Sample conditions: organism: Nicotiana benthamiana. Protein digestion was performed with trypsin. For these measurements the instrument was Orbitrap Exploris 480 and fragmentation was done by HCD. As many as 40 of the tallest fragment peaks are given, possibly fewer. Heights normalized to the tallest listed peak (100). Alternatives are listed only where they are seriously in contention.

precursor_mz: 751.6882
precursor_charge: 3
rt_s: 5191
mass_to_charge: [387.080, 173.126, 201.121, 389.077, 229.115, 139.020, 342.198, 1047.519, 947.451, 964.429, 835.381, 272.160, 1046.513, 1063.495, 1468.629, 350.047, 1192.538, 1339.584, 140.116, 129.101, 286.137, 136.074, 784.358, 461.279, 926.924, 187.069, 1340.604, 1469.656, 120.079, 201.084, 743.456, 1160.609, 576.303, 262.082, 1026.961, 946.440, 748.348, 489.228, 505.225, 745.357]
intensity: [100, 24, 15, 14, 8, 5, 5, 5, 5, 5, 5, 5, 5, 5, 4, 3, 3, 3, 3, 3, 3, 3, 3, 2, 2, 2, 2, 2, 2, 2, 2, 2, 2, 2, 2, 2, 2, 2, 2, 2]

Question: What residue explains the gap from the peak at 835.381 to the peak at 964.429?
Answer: The gap comes to 129.048. The residue that fits is glutamate (E), residue mass 129.043.

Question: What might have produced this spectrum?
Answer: SLAEGEVVEFEVESGDDGRTK
Estimated confidence: confident
Not ruled out: nothing close

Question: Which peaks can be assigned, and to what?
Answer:
173.126 → a2
201.121 → b2
964.429 → y9
835.381 → y8
272.160 → b3
1063.495 → y10
1468.629 → y13
1192.538 → y11
1339.584 → y12
129.101 → y1-18
286.137 → internal GEV
784.358 → y14^2+
461.279 → y4
926.924 → y17^2+
120.079 → imm. F
576.303 → y5
1026.961 → y19^2+
748.348 → y7
505.225 → internal VEFE

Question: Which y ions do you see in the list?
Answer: y4, y5, y7, y8, y9, y10, y11, y12, y13, y14, y17 and y19.

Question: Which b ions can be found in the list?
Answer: b2 and b3.